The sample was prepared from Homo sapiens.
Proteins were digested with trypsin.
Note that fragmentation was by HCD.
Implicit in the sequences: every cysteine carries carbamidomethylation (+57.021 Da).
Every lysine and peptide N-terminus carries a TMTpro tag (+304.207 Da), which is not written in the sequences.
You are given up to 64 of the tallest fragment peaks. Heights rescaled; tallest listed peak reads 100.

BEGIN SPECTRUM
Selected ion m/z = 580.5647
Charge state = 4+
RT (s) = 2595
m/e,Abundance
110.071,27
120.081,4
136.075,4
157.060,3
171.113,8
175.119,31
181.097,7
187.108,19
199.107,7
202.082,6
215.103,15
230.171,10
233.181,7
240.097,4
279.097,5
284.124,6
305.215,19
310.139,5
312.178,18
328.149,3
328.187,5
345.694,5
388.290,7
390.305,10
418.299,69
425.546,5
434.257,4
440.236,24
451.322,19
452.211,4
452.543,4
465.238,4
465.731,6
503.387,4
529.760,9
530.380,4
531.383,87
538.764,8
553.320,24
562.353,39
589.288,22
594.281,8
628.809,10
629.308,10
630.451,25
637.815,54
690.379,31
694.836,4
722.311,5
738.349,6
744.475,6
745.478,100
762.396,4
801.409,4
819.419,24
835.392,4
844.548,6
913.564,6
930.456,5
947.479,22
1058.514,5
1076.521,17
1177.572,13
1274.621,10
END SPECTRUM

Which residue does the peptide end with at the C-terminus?
R, arginine.

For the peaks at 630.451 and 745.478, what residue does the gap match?
The two peaks differ by 115.027; this matches aspartate (D), residue mass 115.027.

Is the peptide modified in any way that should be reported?
No.

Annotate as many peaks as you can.
175.119 y1 +R, 312.178 y2 +H, 440.236 y3 +Q, 553.320 y4 +L, 690.379 y5 +H, 345.694 y5++, 819.419 y6 +E, 947.479 y7 +Q, 1076.521 y8 +E, 538.764 y8++, 1177.572 y9 +T, 589.288 y9++, 1274.621 y10 +P, 637.815 y10++, 425.546 y10+++, 694.836 y11++ +N, 738.349 y12++ +S, 418.299 b1 +I, 531.383 b2 +L, 630.451 b3 +V, 745.478 b4 +D, 844.548 b5 +V, 801.409 y6-H2O, 930.456 y7-NH3, 465.238 y7-H2O++, 465.731 y7-NH3++, 1058.514 y8-H2O, 529.760 y8-H2O++, 628.809 y10-H2O++, 913.564 b6-H2O, 390.305 a1, 503.387 a2, 171.113 internal PT-CO, 181.097 internal PT-H2O, 187.108 internal VS, 199.107 internal PT, 202.082 internal SN, 215.103 internal VD, 310.139 internal PTE-H2O, 328.149 internal PTE, 328.187 internal LVD, 722.311 internal PTEQEH, 110.071 H immonium, 305.215 whole tag, 629.308 y10-H2O++ isotope

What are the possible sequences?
{"ILVDVSNPTEQEHLQHR": 0.99}

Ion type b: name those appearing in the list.
b1, b2, b3, b4 and b5.